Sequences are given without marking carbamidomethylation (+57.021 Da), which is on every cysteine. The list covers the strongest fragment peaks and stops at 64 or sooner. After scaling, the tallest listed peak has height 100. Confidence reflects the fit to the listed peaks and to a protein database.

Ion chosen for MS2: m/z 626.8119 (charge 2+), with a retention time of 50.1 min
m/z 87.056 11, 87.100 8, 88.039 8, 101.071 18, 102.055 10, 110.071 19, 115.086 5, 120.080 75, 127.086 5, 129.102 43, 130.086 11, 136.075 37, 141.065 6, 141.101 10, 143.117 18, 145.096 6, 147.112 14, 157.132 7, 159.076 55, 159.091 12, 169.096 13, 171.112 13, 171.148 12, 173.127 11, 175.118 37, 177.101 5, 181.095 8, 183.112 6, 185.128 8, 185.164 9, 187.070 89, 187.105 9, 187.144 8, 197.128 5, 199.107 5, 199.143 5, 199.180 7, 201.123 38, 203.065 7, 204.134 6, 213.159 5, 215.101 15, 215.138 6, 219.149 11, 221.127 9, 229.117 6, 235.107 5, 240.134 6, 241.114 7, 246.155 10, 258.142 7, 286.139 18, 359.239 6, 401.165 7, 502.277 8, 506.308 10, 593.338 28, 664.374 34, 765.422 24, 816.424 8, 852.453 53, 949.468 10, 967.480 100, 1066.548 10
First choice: DAVDSTASFLAR, secure
PTMs: none | Elemental formula: C53H85N15O20 | Calculated monoisotopic mass: 1251.6095 Da | Precursor mass error: -0.2 ppm | Intensity explained: 61% | Backbone bonds with an ion: 10 of 11 | Neutral mass: 1251.609 Da
Peak annotations: 88.039 (a1+) | 120.080 (imm F) | 143.117 (internal-AV-CO) | 157.132 (internal-LA-CO) | 159.076 (a2+) | 171.112 (internal-AV) | 175.118 (y1+) | 185.128 (internal-LA) | 187.070 (b2+) | 187.105 (internal-VD-CO) | 203.065 (internal-DS) | 215.101 (internal-VD) | 235.107 (internal-SF) | 246.155 (y2+) | 258.142 (a3+) | 286.139 (b3+) | 359.239 (y3+) | 401.165 (b4+) | 506.308 (y4+) | 593.338 (y5+) | 664.374 (y6+) | 765.422 (y7+) | 852.453 (y8+) | 949.468 (y9-H2O+) | 967.480 (y9+) | 1066.548 (y10+)

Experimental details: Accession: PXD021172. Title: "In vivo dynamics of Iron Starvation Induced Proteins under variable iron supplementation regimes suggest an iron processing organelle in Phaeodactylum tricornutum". Taxonomy: Phaeodactylum tricornutum. Conditions of this sample: material: cells. Proteolytic enzyme: trypsin. Acquired on Q Exactive Plus.